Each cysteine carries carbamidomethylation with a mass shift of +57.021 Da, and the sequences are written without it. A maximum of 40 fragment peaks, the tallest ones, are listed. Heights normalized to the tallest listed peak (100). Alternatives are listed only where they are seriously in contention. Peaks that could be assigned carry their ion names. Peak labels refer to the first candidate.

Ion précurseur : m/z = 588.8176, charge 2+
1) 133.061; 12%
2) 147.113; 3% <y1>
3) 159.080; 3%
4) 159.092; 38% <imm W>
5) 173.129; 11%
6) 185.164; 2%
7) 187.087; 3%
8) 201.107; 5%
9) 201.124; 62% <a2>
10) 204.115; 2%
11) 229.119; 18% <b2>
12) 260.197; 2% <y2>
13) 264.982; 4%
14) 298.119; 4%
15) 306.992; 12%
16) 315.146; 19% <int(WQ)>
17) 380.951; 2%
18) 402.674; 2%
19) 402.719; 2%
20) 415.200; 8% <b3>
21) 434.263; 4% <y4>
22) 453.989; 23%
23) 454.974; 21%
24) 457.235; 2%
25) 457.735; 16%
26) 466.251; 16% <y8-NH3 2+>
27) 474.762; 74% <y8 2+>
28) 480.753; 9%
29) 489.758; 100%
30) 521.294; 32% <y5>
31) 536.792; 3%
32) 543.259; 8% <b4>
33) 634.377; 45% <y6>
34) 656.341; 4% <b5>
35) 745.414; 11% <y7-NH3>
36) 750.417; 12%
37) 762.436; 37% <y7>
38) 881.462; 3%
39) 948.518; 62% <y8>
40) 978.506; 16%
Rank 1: DIWQLSSSLK
Certainty: confident
Other possibilities: none close
Modified residues: none | Formula: C53H85N13O17 | Bonds covered: 7 of 9 | Precursor neutral mass: 1175.621 Da | Order not fixed by the main ion series: D1-I2

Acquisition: Material from Homo sapiens was analysed. Fragmentation type: HCD.